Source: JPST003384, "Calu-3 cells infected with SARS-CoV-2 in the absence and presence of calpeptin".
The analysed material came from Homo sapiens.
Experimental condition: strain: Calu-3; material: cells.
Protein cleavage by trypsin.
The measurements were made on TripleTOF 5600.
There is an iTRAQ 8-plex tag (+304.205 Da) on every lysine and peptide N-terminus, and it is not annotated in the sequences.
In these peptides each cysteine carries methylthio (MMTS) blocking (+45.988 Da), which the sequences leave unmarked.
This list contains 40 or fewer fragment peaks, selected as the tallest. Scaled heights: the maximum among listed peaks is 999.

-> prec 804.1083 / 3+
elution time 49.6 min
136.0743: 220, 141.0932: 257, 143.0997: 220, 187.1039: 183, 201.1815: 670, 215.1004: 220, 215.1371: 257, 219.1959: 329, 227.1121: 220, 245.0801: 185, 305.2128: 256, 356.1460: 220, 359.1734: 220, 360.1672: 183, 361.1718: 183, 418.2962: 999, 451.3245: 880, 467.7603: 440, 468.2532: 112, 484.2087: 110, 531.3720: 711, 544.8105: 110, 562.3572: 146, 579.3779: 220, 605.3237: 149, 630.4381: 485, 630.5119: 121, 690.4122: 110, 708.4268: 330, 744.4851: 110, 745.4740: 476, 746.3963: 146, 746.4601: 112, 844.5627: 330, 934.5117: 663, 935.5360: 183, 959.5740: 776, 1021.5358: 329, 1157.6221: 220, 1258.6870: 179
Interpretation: LLVDVDESTLSPEEQK, probability 0.99
Elemental formula: C91[13C]14H176N24[15N]2O37; Mass error: -2.9 ppm; Cleavages seen: 10 of 15; Source protein: Splicing factor 3B subunit 1 (SF3B1, O75533); Protein's organism: Homo sapiens
Annotation: [(215.10, "internal-VD"), (215.14, "internal-TL"), (305.21, "tag ion"), (356.15, "internal-PEE"), (418.30, "b1"), (451.32, "y1"), (467.76, "y5 2+"), (531.37, "b2"), (562.36, "y2-NH3"), (579.38, "y2"), (630.44, "b3"), (690.41, "y3-H2O"), (708.43, "y3"), (745.47, "b4"), (934.51, "y5"), (959.57, "b6"), (1021.54, "y6"), (1157.62, "b8-H2O"), (1258.69, "b9-H2O")]